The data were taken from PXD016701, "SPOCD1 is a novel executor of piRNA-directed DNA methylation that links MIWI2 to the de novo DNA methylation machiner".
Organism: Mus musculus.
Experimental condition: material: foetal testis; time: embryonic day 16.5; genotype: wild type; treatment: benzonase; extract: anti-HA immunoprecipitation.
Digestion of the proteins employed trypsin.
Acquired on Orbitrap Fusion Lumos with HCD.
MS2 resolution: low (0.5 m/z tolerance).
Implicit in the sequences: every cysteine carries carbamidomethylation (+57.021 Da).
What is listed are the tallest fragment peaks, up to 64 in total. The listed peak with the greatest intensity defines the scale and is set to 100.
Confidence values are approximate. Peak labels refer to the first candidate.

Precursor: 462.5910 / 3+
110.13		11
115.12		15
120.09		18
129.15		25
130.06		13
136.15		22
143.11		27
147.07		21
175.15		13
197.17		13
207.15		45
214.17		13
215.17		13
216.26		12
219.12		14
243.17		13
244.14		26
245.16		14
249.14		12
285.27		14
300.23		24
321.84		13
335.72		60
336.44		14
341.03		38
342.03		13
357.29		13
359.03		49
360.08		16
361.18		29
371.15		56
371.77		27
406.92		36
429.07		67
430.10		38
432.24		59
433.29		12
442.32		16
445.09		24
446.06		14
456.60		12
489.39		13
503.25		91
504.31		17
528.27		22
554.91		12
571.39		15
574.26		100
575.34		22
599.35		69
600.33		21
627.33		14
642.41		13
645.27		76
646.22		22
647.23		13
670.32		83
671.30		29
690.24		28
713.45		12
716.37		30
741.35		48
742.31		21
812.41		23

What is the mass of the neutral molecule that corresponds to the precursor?
By the relation M = (m/z − 1.00728) × 3, M is 1384.751 Da.

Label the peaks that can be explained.
- 175.15: y1 +R
- 361.18: y3 +VS
- 432.24: y4 +A
- 503.25: y5 +A
- 574.26: y6 +A
- 645.27: y7 +A
- 716.37: y8 +A
- 359.03: y8^2
- 214.17: b2 +GR
- 528.27: b6
- 599.35: b7 +A
- 300.23: b7^2
- 670.32: b8 +A
- 335.72: b8^2
- 741.35: b9 +A
- 371.15: b9^2
- 812.41: b10 +A
- 406.92: b10^2
- 442.32: b11^2 +A
- 244.14: y2-H2O
- 627.33: y7-H2O
- 433.29: y4+i
- 504.31: y5+i
- 575.34: y6+i
- 600.33: b7+i
- 646.22: y7+i
- 671.30: b8+i
- 742.31: b9+i

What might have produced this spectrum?
* GRTAAAAAAAAAAVSR, 0.99

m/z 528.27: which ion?
m/z: 528.27 | Ion: b6 | Description: the first 6 residues (GRTAAA), charge 1+